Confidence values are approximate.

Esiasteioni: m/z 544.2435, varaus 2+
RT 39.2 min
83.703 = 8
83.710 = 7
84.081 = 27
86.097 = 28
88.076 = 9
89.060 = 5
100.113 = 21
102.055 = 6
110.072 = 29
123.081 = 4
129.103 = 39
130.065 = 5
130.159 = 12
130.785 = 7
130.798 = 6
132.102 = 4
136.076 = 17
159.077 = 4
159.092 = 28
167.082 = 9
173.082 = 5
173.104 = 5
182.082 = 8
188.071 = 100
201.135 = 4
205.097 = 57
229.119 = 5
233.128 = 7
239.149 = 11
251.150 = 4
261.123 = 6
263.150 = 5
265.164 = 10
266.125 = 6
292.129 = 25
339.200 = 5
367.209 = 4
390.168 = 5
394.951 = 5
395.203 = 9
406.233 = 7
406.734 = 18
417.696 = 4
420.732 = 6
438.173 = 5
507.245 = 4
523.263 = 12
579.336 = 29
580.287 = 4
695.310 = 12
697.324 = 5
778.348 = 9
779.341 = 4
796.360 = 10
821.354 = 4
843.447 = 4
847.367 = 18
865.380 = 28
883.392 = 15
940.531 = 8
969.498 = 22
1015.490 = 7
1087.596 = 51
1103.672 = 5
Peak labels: 205.097 = y1; 292.129 = y2; 159.077 = b2; 395.203 = b4; 523.263 = b5; 580.287 = b6; 695.310 = b7; 796.360 = b8; 883.392 = b9; 778.348 = b8-H2O; 390.168 = b8-NH3(2+); 865.380 = b9-H2O; 367.209 = a4; 438.173 = int HQGD; 110.072 = immonium H; 159.092 = immonium W
Sequence: GTVHQGDTSW - secure, 99%
Modifications: none
Formula: C46H66N14O17
Share of listed intensity explained: 30%
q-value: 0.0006
Protein's organism: Homo sapiens
Stretches of unproven order: G1-T2, V3-H4

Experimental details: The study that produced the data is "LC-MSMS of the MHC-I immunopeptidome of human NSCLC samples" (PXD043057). The sample was sourced from Homo sapiens. Conditions of this sample: material: lung tumor tissue; clinical group: non-small cell lung carcinoma; extract: MHC class I immunoprecipitation (W6/32), eluted peptides. Enzyme: none (no digestion step). The instrument was orbitrap.